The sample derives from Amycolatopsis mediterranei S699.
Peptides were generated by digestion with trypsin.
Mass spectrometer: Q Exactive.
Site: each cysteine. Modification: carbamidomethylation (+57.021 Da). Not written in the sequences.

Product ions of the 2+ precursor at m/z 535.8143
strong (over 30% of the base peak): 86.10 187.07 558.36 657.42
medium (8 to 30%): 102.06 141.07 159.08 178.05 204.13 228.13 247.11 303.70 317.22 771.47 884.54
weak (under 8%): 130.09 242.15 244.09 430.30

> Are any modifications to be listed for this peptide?
No, nothing to report.

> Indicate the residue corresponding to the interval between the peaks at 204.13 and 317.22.
Delta = 113.09; match: leucine or isoleucine (L/I) (residue mass 113.08).

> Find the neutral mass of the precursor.
First m/z − 1.00728, then × 2: 1069.614 Da.

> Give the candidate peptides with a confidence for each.
GELNVGALLGK, confident

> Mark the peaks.
immonium L/I 86.10; immonium E 102.06; y(1)-NH3 130.09; a(2) 159.08; b(2) 187.07; y(2) 204.13; int(LN) 228.13; int(GAL) 242.15; y(3) 317.22; y(4) 430.30; y(6) 558.36; y(7) 657.42; y(8) 771.47; y(9) 884.54